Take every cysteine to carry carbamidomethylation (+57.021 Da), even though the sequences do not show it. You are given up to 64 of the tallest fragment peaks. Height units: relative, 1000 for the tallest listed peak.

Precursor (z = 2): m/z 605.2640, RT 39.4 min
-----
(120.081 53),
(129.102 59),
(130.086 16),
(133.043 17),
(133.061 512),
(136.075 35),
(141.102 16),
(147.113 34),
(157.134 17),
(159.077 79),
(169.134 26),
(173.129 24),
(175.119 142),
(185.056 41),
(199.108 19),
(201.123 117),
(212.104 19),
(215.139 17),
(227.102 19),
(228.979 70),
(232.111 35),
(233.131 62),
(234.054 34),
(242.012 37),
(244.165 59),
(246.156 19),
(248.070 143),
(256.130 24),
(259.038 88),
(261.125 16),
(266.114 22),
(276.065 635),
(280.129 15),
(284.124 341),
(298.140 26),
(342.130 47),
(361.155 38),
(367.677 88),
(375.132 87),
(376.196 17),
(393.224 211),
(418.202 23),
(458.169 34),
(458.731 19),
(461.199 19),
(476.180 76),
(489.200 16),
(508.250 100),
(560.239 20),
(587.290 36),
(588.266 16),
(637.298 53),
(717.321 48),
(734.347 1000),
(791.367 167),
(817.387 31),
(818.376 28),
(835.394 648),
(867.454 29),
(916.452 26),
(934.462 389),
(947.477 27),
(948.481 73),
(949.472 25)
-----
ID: DCVTPEDFAR (confidence 99%)
Elemental formula: C50H76N14O19S
Calculated monoisotopic mass: 1208.5132 Da
Explained intensity: 66%
Backbone bonds with an ion: 8 of 9
Observed mass: 1208.513 Da
Stretches of unproven order: D1-C2
Fragment ions: immonium F (120.081), immonium C(cam) (133.043), internal VT-CO (173.129), y1 (175.119), internal TP (199.108), internal VT (201.123), internal PE (227.102), y2 (246.156), a2 (248.070), b2 (276.065), internal PED (342.130), internal CVT (361.155), y6(2+) (367.677), b3 (375.132), y3-NH3 (376.196), y3 (393.224), y7(2+) (418.202), b4-H2O (458.169), y8-H2O(2+) (458.731), b4 (476.180), internal PEDF (489.200), y4 (508.250), internal PEDFA (560.239), y5 (637.298), y6-NH3 (717.321), y6 (734.347), y7-H2O (817.387), y7 (835.394), y8-H2O (916.452), y8 (934.462)

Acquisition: Conditions of this sample: organism: Metallosphaera javensis and Candidatus Micrarchaeota ARM-1; material: whole cells; treatment: co-culture with symbiont ARM-1. Digestion: trypsin. Instrument and fragmentation method: Orbitrap Exploris 480, HCD.